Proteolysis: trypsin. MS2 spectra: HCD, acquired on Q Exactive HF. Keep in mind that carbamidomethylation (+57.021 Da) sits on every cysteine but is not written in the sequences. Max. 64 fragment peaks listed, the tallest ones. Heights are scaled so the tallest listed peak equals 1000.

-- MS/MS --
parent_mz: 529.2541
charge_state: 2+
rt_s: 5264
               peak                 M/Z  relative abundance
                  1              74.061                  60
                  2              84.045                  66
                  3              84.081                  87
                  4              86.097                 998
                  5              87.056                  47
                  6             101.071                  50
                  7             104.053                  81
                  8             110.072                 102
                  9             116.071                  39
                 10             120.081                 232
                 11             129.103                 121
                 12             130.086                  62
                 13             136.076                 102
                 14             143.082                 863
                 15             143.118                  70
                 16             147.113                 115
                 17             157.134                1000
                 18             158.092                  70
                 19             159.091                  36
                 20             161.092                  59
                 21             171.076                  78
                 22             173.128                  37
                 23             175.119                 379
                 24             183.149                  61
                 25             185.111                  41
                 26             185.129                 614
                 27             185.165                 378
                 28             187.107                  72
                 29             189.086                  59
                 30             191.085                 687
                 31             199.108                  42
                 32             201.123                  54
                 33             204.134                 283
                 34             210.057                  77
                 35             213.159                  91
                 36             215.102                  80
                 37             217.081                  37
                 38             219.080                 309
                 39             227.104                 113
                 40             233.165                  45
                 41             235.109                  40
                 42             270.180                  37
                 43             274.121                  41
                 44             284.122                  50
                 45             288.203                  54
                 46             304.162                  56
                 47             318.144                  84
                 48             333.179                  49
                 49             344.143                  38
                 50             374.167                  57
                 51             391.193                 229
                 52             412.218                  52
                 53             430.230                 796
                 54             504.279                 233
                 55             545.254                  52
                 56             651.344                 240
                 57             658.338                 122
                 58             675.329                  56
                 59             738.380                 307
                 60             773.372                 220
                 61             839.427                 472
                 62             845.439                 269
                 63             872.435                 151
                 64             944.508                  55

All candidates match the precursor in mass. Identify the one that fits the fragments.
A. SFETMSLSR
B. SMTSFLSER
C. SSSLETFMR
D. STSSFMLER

Option B. For the b and y ions, the match counts are 2 for A, 8 for B, 1 for C and 3 for D.

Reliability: 0.99
Peaks accounted for: y1 175.119, y2 304.162, y3 391.193, y4 504.279, y5 651.344, y6 738.380, y7 839.427, b2 219.080, y1-NH3 158.092, y3-NH3 374.167, a2 191.085, T immonium 74.061, E-H2O immonium 84.045, L/I immonium 86.097, M immonium 104.053, F immonium 120.081